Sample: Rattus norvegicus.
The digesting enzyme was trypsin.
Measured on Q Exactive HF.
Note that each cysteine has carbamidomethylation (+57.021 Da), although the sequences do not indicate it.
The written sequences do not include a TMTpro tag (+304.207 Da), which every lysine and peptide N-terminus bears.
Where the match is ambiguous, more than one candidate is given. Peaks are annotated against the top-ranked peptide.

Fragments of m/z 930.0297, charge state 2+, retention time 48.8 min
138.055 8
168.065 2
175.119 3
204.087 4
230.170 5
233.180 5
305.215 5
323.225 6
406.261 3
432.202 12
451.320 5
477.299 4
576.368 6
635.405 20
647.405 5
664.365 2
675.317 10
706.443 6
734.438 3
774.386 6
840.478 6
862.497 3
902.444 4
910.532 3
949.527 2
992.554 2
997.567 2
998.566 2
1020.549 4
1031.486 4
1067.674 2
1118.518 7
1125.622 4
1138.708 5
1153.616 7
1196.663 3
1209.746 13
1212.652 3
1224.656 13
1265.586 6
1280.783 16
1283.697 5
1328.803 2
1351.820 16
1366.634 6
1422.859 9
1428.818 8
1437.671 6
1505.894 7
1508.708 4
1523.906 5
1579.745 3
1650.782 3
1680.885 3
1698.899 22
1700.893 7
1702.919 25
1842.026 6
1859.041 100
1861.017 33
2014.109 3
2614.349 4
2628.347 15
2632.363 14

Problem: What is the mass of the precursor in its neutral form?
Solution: The expression (m/z − 1.00728) × 2 evaluates to 1858.045 Da.

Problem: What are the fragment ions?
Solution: whole tag (305.22); b1 (406.26); y1 (451.32); b2 (477.30); b3 (576.37); y3 (635.41); b4 (647.41); y4 (706.44); b5 (734.44); b6 (862.50); y6 (910.53); b7 (949.53); y7 (997.57); y7 iso1 (998.57); y8 (1125.62); b9 (1153.62); a10 (1196.66); y9 (1212.65); b10 (1224.66); y10 (1283.70); precursor (1859.04)

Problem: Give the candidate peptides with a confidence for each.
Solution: TAVASQSGFAPSK
Chance of being right: 99%

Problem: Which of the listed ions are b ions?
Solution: b1, b2, b3, b4, b5, b6, b7, b9 and b10.

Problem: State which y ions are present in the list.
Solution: y1, y3, y4, y6, y7, y8, y9 and y10.

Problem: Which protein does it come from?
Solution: Anillin, actin binding protein (Anln, A0A8I6AE50), residues 781 to 793; the same sequence is also encoded elsewhere (other genes: 2).

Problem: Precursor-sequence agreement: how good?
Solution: The calculated value is m/z 930.0296, and the resulting error is +0.2 ppm.